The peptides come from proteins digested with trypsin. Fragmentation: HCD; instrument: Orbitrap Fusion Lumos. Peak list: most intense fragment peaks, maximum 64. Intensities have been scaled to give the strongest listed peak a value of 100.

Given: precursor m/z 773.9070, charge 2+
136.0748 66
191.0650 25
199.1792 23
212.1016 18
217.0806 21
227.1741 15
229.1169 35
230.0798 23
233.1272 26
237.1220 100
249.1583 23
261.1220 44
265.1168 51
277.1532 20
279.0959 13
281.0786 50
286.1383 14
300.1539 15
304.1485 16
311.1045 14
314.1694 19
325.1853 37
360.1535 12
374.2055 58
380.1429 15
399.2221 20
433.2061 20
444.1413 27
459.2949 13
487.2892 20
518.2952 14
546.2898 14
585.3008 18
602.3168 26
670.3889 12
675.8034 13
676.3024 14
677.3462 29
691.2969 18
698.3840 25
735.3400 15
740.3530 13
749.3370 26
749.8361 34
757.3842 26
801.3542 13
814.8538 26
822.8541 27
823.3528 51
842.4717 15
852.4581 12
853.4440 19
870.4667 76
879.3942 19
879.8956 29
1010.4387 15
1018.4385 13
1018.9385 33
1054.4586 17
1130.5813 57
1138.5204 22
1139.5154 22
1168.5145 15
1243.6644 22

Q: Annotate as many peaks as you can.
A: 870.4667 b8 | 136.0748 immonium Y | 374.2055 int LPY | 1130.5813 b10 | 325.1853 int PNL | 677.3462 y6 | 757.3842 b7 | 602.3168 int PYLID | 191.0650 y2 | 698.3840 int PNLPYL | 1243.6644 b11 | 433.2061 int GLDF | 487.2892 int LPYL | 399.2221 b4 | 853.4440 b8-NH3 | 585.3008 int PNLPY | 304.1485 y3 | 842.4717 a8 | 546.2898 b5 | 286.1383 y3-H2O | 518.2952 a5 | 740.3530 b7-NH3 | 852.4581 b8-H2O | 360.1535 int DFP

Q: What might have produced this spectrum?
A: LGLDFPNLPYLIDG - firm

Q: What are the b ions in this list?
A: b4, b5, b7, b8, b10 and b11.

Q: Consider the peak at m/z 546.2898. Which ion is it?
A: Ion: b5. m/z: 546.2898. Corresponds to the first 5 residues (LGLDF), charge 1+.